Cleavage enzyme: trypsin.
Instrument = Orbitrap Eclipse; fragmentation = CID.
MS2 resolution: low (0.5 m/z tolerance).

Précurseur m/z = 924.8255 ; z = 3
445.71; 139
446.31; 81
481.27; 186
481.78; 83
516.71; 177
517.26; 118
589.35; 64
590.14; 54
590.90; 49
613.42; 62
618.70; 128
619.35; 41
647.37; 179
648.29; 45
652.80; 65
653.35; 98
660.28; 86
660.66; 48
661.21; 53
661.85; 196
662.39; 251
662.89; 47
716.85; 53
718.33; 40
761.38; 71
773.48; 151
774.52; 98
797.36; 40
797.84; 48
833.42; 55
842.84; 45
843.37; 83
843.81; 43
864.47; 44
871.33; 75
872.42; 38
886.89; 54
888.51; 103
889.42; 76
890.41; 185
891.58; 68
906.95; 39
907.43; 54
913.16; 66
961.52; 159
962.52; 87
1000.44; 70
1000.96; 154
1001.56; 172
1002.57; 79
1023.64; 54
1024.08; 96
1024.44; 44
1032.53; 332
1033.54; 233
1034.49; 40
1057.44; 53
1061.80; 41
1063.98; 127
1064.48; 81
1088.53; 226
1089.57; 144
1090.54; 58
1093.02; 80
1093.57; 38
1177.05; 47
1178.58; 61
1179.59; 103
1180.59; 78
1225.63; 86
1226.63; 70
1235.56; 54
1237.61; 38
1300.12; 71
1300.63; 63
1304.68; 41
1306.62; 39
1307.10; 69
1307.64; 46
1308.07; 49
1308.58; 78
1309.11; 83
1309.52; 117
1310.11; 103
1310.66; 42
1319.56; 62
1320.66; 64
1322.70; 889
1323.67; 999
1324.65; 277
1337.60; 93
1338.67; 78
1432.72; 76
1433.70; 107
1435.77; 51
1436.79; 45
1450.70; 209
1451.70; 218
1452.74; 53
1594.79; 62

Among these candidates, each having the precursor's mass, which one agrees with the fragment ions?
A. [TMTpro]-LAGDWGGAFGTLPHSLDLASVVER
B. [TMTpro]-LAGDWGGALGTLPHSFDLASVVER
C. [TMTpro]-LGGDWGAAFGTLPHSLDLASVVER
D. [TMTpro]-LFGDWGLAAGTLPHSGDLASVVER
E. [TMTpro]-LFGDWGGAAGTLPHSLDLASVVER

[TMTpro]-LGGDWGAAFGTLPHSLDLASVVER, option C.

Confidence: 0.99
Marked peaks: 445.71 = b(6)++, 481.27 = b(7)++, 589.35 = y(5), 647.37 = b(4), 648.29 = b(4) M+1, 653.35 = y(12)-NH3++ or y(12)-H2O++, 660.28 = y(6), 661.85 = y(12)++, 773.48 = y(7), 833.42 = b(5), 843.37 = b(14)++, 888.51 = y(8), 890.41 = b(6), 891.58 = b(6) M+1, 961.52 = b(7), 962.52 = b(7) M+1, 1000.96 = b(17)++, 1001.56 = y(9), 1002.57 = y(9) M+1, 1032.53 = b(8), 1033.54 = b(8) M+1, 1063.98 = y(20)++, 1088.53 = y(10), 1089.57 = y(10) M+1, 1179.59 = b(9), 1180.59 = b(9) M+1, 1225.63 = y(11), 1226.63 = y(11) M+1, 1304.68 = y(12)-H2O, 1322.70 = y(12), 1337.60 = b(11), 1338.67 = b(11) M+1, 1432.72 = b(12)-H2O, 1435.77 = y(13), 1436.79 = y(13) M+1, 1450.70 = b(12), 1451.70 = b(12) M+1